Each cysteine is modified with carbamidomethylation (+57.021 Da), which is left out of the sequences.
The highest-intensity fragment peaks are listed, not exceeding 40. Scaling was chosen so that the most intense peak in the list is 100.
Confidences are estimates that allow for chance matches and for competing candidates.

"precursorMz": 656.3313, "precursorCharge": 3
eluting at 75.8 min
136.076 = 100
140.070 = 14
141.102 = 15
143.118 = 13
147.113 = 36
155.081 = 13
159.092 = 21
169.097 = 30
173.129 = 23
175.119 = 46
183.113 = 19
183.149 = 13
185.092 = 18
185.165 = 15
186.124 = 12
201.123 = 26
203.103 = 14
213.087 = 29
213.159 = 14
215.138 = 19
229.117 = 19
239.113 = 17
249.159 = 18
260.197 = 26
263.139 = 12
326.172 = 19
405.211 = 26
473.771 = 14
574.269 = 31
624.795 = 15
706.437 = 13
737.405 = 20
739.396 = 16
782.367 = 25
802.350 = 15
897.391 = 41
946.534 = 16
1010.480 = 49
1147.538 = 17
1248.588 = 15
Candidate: ETLVYLTHLDYVDTER
Confidence: 90%
Chemical formula: C88H135N21O30 | Precursor error: +1.9 ppm | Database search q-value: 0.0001 | Source protein: Exportin-1 (XPO1, O14980) | Organism: Homo sapiens | Precursor neutral mass: 1965.972 Da | Order taken from the database: E1-L6, Y11-D13, T14-E15
Peak assignments:
136.076  Y immonium
175.119  y1
185.165  int(LV-CO)
201.123  int(LD-CO)
203.103  a2
213.087  b2-H2O
213.159  int(LV)
215.138  int(TL)
229.117  int(LD)
239.113  int(TH)
263.139  int(VY)
326.172  b3-H2O
405.211  y3
574.269  y9²⁺
624.795  y10²⁺
782.367  y6
897.391  y7
1010.480  y8
1147.538  y9
1248.588  y10

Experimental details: organism=Homo sapiens. Experimental condition: strain: HBLAK; material: cultured cells; genotype: empty vector control; health: benign urothelial; medium: CnT-Prime epithelial culture medium. Digestion protease: trypsin. Tandem mass spectra were obtained on Q Exactive by means of HCD fragmentation.